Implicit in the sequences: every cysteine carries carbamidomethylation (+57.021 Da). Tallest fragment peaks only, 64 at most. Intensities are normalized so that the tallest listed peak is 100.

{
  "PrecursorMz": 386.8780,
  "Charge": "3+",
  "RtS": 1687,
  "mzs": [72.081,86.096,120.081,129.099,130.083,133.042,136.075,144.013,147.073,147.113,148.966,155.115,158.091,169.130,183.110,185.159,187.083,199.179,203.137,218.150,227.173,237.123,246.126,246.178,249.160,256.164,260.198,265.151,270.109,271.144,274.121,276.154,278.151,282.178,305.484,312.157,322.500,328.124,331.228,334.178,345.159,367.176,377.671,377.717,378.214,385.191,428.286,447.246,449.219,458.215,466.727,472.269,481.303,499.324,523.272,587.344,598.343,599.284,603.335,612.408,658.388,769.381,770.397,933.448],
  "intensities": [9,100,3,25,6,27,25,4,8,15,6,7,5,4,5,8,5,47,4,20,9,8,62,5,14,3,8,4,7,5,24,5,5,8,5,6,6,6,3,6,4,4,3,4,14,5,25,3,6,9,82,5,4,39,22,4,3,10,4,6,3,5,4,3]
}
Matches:
  IIYGIHDEAK - 0.99
Formula: C53H83N13O16; Precursor error: +3.5 ppm; Matched intensity: 44%; Bond coverage: 6 of 9; From protein: Proteasome subunit alpha type (L484_013680, W9QQK4); Protein positions: 196-205; Observed mass: 1157.612 Da
Identified fragments: y(1) (147.113), y(2) (218.150), y(5) (599.284), y(7) (769.381), y(7)(2+) (385.191), y(8)(2+) (466.727), y(9)(2+) (523.272), b(2) (227.173), y(8)-NH3(2+) (458.215), a(2) (199.179), IYG internal (334.178), Imm-L/I (86.096), Imm-Y (136.075)

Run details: Sample source (organism): Morus alba. Recorded for this sample: material: suspension culture cells; extract: total protein, phenol extraction, tryptic digest; time: 24 h. The sample was digested using trypsin. Setup: 6550 iFunnel Q-TOF LC/MS, CID.